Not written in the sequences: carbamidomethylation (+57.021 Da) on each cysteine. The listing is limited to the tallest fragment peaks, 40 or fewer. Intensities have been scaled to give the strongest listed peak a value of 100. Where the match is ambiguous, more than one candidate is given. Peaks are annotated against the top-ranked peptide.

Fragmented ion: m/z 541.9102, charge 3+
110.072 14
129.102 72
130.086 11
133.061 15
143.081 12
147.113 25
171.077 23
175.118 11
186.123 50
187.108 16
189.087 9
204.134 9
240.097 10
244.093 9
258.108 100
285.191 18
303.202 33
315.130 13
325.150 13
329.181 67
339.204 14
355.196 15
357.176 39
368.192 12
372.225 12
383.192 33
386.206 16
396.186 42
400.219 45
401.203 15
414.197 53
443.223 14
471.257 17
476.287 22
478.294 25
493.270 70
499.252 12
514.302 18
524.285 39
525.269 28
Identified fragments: 147.113 is y1 +K, 244.093 is b2 +DQ, 129.102 is y1-H2O, 130.086 is y1-NH3
Potential peptides:
#1 DQQEQVKEDM(+15.99)ETK (60%)

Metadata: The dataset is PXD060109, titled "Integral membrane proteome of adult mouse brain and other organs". Organism of origin: Mus musculus. Sample conditions: genotype: wild type; material: skeletal muscle; extract: integral membrane fraction (carbonate-extracted); time: adult. Digestion of the proteins employed trypsin.